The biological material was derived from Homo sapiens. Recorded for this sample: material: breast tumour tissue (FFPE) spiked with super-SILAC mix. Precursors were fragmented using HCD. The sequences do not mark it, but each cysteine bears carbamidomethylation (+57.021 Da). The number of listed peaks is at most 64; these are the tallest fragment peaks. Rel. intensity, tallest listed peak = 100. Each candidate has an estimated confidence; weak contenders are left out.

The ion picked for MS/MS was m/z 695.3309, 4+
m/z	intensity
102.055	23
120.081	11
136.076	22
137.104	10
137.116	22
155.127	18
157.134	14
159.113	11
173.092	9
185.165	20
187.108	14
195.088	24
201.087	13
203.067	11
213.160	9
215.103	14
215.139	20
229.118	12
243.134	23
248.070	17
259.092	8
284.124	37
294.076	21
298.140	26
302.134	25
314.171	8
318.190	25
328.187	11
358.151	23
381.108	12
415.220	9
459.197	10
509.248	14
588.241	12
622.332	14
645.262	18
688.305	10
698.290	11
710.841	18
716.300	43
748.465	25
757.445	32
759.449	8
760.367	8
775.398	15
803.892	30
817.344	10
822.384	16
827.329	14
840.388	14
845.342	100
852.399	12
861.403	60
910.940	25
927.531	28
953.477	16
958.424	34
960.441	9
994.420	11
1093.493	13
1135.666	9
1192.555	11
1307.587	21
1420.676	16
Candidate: GHYTEGAELVDSVLDVVRKEAESCD [99%]
Modified residues: only the fixed ones
Formula: C116H184N32O45S
Monoisotopic mass: 2777.2814 Da
Precursor error: +4.7 ppm
Intensity explained: 72%
Cleavages seen: 18 of 24
Neutral mass: 2777.294 Da
Residues the ladder does not order: G1-H2, R18-E22, C24-D25
Interpreted peaks:
102.055	23	imm E
120.081	11	n/a
136.076	22	imm Y
137.104	10	n/a
137.116	22	n/a
155.127	18	n/a
157.134	14	n/a
159.113	11	int(SV-CO)
173.092	9	int(AE-CO)
185.165	20	int(LV-CO)
187.108	14	int(SV)
195.088	24	b2
201.087	13	int(AE)
203.067	11	int(DS)
213.160	9	int(LV)
215.103	14	int(VD)
215.139	20	int(EL-CO)
229.118	12	int(LD)
243.134	23	int(EL)
248.070	17	int(SC)
259.092	8	n/a
284.124	37	int(VDS-H2O)
294.076	21	y2
298.140	26	n/a
302.134	25	int(VDS)
314.171	8	int(AEL)
318.190	25	n/a
328.187	11	int(LVD)
358.151	23	b3
381.108	12	y3
415.220	9	int(LVDS)
459.197	10	b4
509.248	14	n/a
588.241	12	b5
622.332	14	n/a
645.262	18	b6
688.305	10	a7
698.290	11	b7-H2O
710.841	18	y12++
716.300	43	b7
748.465	25	n/a
757.445	32	n/a
759.449	8	n/a
760.367	8	y13++
775.398	15	n/a
803.892	30	y14++
817.344	10	a8
822.384	16	n/a
827.329	14	b8-H2O
840.388	14	n/a
845.342	100	b8
852.399	12	y15-H2O++
861.403	60	y15++
910.940	25	y16++
927.531	28	n/a
953.477	16	n/a
958.424	34	b9
960.441	9	n/a
994.420	11	y8
1093.493	13	y9
1135.666	9	n/a
1192.555	11	y10
1307.587	21	y11
1420.676	16	y12